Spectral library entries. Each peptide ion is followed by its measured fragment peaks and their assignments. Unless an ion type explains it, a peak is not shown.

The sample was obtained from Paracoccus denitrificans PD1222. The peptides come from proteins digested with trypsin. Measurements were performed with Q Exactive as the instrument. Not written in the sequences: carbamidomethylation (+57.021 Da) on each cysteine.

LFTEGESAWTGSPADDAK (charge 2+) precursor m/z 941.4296
147.1132 8 y1
203.1025 12 internal-TE-CO
218.1500 26 y2
231.0976 20 internal-TE
233.1648 60 a2
249.1234 14 internal-FT
261.1601 49 b2
270.1094 5 internal-TEG-H2O
288.1192 13 internal-TEG
316.1139 6 internal-EGE
333.1780 14 y3
344.1969 15 b3-H2O
362.2075 22 b3
399.1509 24 internal-PADD
448.2041 16 y4
473.2379 5 b4-H2O
530.2567 7 b5-H2O
598.2835 8 y6-H2O
616.2952 100 y6
659.3019 7 b6-H2O
703.3295 24 y7
746.3422 7 b7-H2O
760.3480 74 y8
835.3845 8 b8
861.3957 98 y9
1029.4644 6 y10-H2O
1047.4735 87 y10
1118.5090 43 y11
1205.5436 66 y12
1334.5842 17 y13
1391.6113 43 y14
1520.6530 14 y15
1621.7009 19 y16
Conf.: 0.99